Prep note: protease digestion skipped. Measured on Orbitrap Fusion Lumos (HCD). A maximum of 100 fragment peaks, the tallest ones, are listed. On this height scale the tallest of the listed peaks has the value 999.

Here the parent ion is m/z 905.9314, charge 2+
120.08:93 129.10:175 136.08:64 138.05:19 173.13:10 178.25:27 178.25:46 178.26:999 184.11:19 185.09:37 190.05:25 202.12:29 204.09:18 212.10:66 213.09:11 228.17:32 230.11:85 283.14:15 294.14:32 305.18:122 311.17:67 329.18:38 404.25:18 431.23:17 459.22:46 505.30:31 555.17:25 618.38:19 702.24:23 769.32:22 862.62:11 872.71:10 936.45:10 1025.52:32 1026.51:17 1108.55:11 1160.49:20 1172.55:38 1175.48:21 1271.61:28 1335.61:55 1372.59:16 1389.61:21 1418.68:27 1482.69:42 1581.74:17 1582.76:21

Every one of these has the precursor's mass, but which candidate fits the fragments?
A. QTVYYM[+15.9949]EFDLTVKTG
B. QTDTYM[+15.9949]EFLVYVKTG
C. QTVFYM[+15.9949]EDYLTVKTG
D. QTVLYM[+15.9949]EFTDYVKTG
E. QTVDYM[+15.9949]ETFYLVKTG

Best fit: C

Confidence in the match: 0.99
Labelled peaks: y3 305.18; Imm-F 120.08; b2 230.11; b3-H2O 311.17; b2-H2O 212.10; Imm-Y 136.08; y11 1335.61; b4-NH3 459.22; y12 1482.69; y10 1172.55; b3 329.18; y9 1025.52; y5 505.30; a2 202.12; y11-CH4SO 1271.61; y12-CH4SO 1418.68; YM[+15.9949]ED internal 555.17; b6-NH3 769.32; y13 iso1 1582.76; b9-H2O 1175.48; b11-H2O 1389.61; y6 618.38; y4 404.25; y13 1581.74; b2-NH3 213.09; y10-CH4SO 1108.55